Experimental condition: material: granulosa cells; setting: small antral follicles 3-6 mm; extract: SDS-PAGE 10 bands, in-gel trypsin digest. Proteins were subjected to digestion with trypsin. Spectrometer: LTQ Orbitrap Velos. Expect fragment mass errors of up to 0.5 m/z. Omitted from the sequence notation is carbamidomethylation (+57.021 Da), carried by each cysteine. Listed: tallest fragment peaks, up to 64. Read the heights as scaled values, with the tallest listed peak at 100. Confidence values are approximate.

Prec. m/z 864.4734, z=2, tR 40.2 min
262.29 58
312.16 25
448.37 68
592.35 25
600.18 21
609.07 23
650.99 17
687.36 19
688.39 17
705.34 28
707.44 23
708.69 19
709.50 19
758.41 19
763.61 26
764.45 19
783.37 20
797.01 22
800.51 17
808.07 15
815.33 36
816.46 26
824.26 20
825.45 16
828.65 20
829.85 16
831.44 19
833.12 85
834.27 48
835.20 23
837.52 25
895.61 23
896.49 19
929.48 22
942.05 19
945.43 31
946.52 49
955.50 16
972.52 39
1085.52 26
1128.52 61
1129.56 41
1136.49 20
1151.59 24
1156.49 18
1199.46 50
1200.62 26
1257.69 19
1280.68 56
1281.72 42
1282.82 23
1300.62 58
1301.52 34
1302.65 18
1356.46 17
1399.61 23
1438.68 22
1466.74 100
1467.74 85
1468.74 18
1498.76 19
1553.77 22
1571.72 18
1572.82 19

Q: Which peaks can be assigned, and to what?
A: y2 262.29; b3 312.16; y4 or b9^2+ 448.37; y11^2+ 609.07; y6 705.34; y14^2+ 758.41; y15^2+ 808.07; y7-H2O 815.33; y7 833.12; y7 13C 834.27; b9 895.61; b11 1151.59; b12 1280.68; b12 13C 1281.72; y13-NH3 1399.61; b14 1466.74; b14 13C 1467.74; y14-NH3 1498.76; b15 1553.77

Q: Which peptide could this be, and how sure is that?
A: IVVVTAGVRQQEGESR [almost certain, 99%]

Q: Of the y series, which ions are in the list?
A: y2, y6, y7, y11, y14 and y15.

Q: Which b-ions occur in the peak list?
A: b3, b9, b11, b12, b14 and b15.